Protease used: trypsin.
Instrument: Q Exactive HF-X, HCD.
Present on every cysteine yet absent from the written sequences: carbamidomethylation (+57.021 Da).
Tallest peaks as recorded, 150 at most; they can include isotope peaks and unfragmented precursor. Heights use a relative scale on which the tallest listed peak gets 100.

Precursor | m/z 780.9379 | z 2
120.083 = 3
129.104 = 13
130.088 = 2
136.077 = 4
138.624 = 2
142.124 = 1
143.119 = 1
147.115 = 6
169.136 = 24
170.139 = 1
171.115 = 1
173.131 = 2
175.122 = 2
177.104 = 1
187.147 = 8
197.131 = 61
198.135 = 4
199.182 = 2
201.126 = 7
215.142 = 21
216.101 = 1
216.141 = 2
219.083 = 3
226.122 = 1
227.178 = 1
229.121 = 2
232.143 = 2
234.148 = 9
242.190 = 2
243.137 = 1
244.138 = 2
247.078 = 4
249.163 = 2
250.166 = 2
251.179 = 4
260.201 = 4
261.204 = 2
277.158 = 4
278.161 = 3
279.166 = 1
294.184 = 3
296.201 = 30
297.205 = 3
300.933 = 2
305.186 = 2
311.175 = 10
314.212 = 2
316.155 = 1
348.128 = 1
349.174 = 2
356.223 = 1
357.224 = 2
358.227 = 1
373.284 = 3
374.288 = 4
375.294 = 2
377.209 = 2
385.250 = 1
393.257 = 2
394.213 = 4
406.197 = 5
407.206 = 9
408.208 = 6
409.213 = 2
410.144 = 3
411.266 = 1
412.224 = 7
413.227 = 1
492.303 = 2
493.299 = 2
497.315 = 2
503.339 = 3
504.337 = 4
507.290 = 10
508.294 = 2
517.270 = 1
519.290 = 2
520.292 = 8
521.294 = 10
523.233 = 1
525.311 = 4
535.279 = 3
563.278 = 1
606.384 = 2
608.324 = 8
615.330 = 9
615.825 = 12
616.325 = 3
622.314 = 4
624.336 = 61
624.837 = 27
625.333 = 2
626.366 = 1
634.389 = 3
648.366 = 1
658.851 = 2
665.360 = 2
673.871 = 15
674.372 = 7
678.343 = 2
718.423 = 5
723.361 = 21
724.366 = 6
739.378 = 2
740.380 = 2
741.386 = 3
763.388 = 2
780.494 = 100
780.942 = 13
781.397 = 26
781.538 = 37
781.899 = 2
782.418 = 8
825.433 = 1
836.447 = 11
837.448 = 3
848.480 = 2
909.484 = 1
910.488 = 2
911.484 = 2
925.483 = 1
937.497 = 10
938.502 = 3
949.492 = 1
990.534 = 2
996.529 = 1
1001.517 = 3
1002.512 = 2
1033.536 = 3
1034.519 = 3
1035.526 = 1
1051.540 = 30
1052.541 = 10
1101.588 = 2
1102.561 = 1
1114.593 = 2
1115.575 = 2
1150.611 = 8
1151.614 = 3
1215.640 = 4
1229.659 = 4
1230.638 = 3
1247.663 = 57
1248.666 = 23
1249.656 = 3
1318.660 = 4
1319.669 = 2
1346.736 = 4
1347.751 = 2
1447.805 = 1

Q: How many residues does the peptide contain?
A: 15 residues in total.

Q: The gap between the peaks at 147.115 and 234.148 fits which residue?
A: The gap is 87.033, which matches serine (S), residue mass 87.032.

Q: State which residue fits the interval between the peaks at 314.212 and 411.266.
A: A difference of 97.054 is observed; it matches proline (P), residue mass 97.053.

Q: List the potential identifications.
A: ITVPVNTITDTTASK (confidence 0.99)

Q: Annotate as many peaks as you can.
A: 197.131 b2-H2O; 624.336 y12 2+; 1247.663 y12; 1051.540 y10; 296.201 b3-H2O; 624.837 y12 2+ iso1; 1248.666 y12 iso1; 215.142 b2; 723.361 y7; 673.871 y13 2+; 129.104 y1-H2O; 780.942 prec 2+; 615.825 y12-NH3 2+; 836.447 y8; 937.497 y9; 1052.541 y10 iso1; 311.175 int(PVN); 615.330 y12-H2O 2+; 234.148 y2; 187.147 a2; 1150.611 y11; 674.372 y13 2+ iso1; 412.224 int(PVNT); 201.126 int(TV); 147.115 y1; 724.366 y7 iso1; 525.311 int(PVNTI); 622.314 y6; 198.135 b2-H2O iso1; 1346.736 y13; 1229.659 y12-H2O; 837.448 y8 iso1; 616.325 y12-NH3 2+ iso1; 1151.614 y11 iso1; 938.502 y9 iso1; 1230.638 y12-NH3; 1034.519 y10-NH3; 1033.536 y10-H2O; 297.205 b3-H2O iso1; 665.360 y13-NH3 2+; 625.333 y12 2+ iso2; 173.131 int(TV-CO); 1347.751 y13 iso1; 130.088 y1-NH3; 305.186 y3; 314.212 b3; 393.257 b4-H2O; 216.101 int(NT); 413.227 int(PVNT) iso1; 411.266 b4; 517.270 y10-H2O 2+; 1035.526 y10-NH3 iso1

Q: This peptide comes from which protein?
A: YpmS family protein (RAK27_17815, A0AAW9K750, Carnobacterium maltaromaticum), residues 43 to 57.

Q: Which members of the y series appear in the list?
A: y1, y2, y3, y6, y7, y8, y9, y10, y11, y12 and y13.

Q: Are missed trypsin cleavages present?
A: No.